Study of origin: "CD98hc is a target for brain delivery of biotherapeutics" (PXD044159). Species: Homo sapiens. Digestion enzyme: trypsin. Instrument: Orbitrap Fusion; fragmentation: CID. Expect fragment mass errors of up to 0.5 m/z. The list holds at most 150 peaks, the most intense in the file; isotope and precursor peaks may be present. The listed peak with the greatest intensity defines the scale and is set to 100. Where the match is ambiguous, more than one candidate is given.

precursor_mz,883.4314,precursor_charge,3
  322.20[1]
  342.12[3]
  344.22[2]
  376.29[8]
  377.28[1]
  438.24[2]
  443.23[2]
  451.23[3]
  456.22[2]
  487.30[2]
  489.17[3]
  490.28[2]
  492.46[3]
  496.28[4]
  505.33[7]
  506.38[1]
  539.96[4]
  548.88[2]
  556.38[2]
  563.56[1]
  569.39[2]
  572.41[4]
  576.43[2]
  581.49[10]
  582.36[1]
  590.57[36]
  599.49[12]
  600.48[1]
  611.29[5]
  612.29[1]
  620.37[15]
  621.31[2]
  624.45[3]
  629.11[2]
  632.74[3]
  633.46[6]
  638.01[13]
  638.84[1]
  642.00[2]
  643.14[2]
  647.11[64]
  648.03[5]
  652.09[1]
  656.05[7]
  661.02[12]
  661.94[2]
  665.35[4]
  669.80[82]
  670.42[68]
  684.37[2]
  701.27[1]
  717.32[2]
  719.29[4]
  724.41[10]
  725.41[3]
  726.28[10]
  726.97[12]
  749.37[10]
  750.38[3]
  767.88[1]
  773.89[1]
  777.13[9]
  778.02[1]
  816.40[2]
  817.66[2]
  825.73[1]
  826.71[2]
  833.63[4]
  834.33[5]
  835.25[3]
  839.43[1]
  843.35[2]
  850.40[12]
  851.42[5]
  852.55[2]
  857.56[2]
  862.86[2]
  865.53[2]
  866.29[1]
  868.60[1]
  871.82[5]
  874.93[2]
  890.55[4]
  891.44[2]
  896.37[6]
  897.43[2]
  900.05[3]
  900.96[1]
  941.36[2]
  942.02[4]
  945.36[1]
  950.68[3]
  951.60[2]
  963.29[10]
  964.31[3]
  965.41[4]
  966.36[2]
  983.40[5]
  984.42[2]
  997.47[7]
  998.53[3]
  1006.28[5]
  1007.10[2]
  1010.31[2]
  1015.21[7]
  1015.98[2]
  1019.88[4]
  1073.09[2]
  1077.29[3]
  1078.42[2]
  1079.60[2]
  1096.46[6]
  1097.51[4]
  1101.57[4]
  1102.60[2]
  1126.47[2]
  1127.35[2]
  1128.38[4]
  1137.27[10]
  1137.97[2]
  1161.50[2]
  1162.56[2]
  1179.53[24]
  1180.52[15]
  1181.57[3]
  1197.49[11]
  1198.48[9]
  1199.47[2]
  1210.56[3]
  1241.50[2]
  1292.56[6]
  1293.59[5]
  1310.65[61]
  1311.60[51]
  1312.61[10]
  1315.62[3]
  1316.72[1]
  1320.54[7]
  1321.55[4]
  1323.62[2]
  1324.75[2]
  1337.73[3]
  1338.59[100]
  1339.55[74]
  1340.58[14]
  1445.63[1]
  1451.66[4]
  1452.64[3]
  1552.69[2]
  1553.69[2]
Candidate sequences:
* HSTGIDIGDSLTIPDEFTEDEK(+229.16) (99%)
PTMs: a TMT 6/10/11-plex tag on K22 | Chemical formula: C111[13C]4H179N26[15N]O44 | Theoretical neutral mass: 2647.2704 Da | Mass error: +0.8 ppm | Bond coverage: 14 of 21 | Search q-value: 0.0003 | Source protein: Mitochondrial adenyl nucleotide antiporter SLC25A24 (SLC25A24, Q6NUK1) | Position in protein: 168-189 | Measured neutral mass: 2647.272 Da | Order not fixed by the main ion series: H1-I5, G8-D9, P14-E16
Identified fragments: 376.29 [y1]; 505.33 [y2]; 620.37 [y3]; 749.37 [y4]; 850.40 [y5]; 997.47 [y6]; 1338.59 [y9]; 669.80 [y9++]; 1451.66 [y10]; 726.28 [y10++]; 777.13 [y11++]; 963.29 [y15++]; 496.28 [b5]; 611.29 [b6]; 724.41 [b7]; 896.37 [b9]; 983.40 [b10]; 1096.46 [b11]; 1197.49 [b12]; 599.49 [b12++]; 1310.65 [b13]; 900.05 [b17++]; 1137.27 [b21++]; 965.41 [b10-H2O]; 1179.53 [b12-H2O]; 590.57 [b12-H2O++]; 647.11 [b13-H2O++]; 377.28 [y1 13C]; 506.38 [y2 13C]; 612.29 [b6 13C]; 725.41 [b7 13C]; 750.38 [y4 13C]; 851.42 [y5 13C]; 897.43 [b9 13C]; 966.36 [b10-H2O 13C]; 984.42 [b10 13C]; 998.53 [y6 13C]; 1097.51 [b11 13C]; 1180.52 [b12-H2O 13C]; 1198.48 [b12 13C]; 1311.60 [b13 13C]; 1339.55 [y9 13C]; 1452.64 [y10 13C]